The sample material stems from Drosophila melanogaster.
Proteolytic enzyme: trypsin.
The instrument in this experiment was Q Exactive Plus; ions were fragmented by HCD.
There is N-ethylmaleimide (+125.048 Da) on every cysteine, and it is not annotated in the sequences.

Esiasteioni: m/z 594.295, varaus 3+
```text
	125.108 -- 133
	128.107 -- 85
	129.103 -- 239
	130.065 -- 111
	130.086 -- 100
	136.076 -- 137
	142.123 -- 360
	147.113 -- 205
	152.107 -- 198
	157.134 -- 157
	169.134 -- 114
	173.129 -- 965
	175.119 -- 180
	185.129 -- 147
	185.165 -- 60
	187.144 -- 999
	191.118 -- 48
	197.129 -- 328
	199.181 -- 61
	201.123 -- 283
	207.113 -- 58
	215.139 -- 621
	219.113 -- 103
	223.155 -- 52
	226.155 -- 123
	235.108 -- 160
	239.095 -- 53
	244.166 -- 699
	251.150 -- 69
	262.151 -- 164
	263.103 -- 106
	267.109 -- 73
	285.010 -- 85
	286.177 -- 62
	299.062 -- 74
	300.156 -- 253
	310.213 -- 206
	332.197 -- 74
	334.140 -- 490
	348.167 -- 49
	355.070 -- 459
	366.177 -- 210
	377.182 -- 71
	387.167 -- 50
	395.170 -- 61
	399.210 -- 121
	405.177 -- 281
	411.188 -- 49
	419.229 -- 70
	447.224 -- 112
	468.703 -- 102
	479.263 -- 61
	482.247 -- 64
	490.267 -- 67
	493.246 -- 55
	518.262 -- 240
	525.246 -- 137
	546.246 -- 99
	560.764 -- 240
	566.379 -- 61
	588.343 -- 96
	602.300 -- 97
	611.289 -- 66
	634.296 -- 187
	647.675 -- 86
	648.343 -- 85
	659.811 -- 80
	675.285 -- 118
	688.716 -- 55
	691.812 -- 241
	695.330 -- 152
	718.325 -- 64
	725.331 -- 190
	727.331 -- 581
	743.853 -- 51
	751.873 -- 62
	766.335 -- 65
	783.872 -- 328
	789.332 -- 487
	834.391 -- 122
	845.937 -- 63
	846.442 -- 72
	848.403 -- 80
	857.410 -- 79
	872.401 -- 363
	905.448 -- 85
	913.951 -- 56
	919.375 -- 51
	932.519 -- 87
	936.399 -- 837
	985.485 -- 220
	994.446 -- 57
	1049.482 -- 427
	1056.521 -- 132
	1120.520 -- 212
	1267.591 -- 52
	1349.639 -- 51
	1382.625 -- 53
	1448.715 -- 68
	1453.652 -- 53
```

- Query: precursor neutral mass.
  The neutral mass is 1779.863 Da, from (m/z − 1.00728) × 3.

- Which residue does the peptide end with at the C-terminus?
  R (arginine).

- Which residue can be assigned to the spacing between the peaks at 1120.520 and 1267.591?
  With a residue mass of 147.068, phenylalanine (F) matches the gap of 147.071.

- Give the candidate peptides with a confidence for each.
  LTIADFALFNEM(ox)HSR
Confidence: confident
Other possibilities: none found

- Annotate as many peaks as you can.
  internal-IA-CO = 157.134, y1 = 175.119, internal-IA = 185.129, a2 = 187.144, internal-FA-CO = 191.118, b2-H2O = 197.129, b2 = 215.139, internal-FA = 219.113, internal-DF-CO = 235.108, y2 = 262.151, internal-DF = 263.103, internal-TIA = 286.177, internal-IAD = 300.156, b3-H2O = 310.213, internal-FAL = 332.197, internal-ADF = 334.140, y6^2+ = 395.170, y3 = 399.210, internal-ADFA = 405.177, internal-IADF = 447.224, y7^2+ = 468.703, internal-FALF = 479.263, y4-CH4SO = 482.247, y8-CH4SO^2+ = 493.246, y8^2+ = 525.246, y4 = 546.246, y9^2+ = 560.764, y10-CH4SO^2+ = 602.300, y5-CH4SO = 611.289, y10^2+ = 634.296, y11-CH4SO^2+ = 659.811, y5 = 675.285, y11^2+ = 691.812, y12-CH4SO^2+ = 695.330, y12-H2O^2+ = 718.325, y6-CH4SO = 725.331, y12^2+ = 727.331, y13-CH4SO^2+ = 751.873, y13^2+ = 783.872, y6 = 789.332, y14^2+ = 834.391, y7-CH4SO = 872.401, y7-NH3 = 919.375, y7 = 936.399, y8-CH4SO = 985.485, y8 = 1049.482, y9-CH4SO = 1056.521, y9 = 1120.520, y10 = 1267.591, y11 = 1382.625, y12 = 1453.652

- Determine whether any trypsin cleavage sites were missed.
  Missed cleavages: none.

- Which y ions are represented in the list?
  y1, y2, y3, y4, y5, y6, y7, y8, y9, y10, y11, y12, y13 and y14.

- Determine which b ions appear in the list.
  b2.